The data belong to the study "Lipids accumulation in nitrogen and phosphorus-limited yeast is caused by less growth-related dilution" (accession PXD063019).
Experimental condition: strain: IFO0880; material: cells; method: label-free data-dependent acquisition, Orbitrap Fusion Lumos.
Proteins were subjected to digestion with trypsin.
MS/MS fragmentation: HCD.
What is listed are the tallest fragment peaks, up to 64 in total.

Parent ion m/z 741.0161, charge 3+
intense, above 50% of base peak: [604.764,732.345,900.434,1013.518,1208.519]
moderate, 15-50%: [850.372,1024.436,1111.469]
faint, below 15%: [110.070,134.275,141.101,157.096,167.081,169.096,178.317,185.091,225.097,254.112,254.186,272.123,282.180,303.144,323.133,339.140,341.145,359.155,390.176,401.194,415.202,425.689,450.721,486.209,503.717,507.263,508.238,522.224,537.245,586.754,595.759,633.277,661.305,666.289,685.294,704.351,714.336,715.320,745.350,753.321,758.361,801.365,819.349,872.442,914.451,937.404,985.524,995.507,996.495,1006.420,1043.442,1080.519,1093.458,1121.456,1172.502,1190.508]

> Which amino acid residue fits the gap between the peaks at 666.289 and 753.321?
Gap 87.032: serine (S), residue mass 87.032.

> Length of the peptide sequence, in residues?
It contains 20 residues.

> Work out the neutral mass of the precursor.
Take the m/z, subtract 1.00728, multiply what remains by 3, and you get 2220.026 Da.

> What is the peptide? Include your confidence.
- SHNFFVPAIPSSSPSEFSHF: firm

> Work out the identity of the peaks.
303.14 -> y(2), 390.18 -> y(3), 537.25 -> y(4), 666.29 -> y(5), 753.32 -> y(6), 850.37 -> y(7), 425.69 -> y(7)(2+), 937.40 -> y(8), 1024.44 -> y(9), 1111.47 -> y(10), 1208.52 -> y(11), 604.76 -> y(11)(2+), 661.31 -> y(12)(2+), 745.35 -> y(14)(2+), 225.10 -> b(2), 339.14 -> b(3), 486.21 -> b(4), 633.28 -> b(5), 732.35 -> b(6), 415.20 -> b(7)(2+), 900.43 -> b(8), 450.72 -> b(8)(2+), 1013.52 -> b(9), 507.26 -> b(9)(2+), 1006.42 -> y(9)-18, 503.72 -> y(9)-18(2+), 1093.46 -> y(10)-18, 1190.51 -> y(11)-18, 595.76 -> y(11)-18(2+), 714.34 -> b(6)-18, 715.32 -> b(6)-17, 995.51 -> b(9)-18, 996.50 -> b(9)-17, 704.35 -> a(6), 872.44 -> a(8), 985.52 -> a(9), 141.10 -> int. PA-28, 157.10 -> int. PS-28, 167.08 -> int. PS-18, 169.10 -> int. PA, 185.09 -> int. PS, 254.11 -> int. PSS-18, 272.12 -> int. PSS, 282.18 -> int. PAI, 359.16 -> int. PSSS, 685.29 -> int. PSEFSH, 110.07 -> imm. H

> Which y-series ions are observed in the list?
y2, y3, y4, y5, y6, y7, y8, y9, y10, y11, y12 and y14.

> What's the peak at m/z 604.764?
m/z 604.764: y(11)(2+), the last 11 residues (PSSSPSEFSHF), charge 2+.

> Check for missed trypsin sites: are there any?
There are none.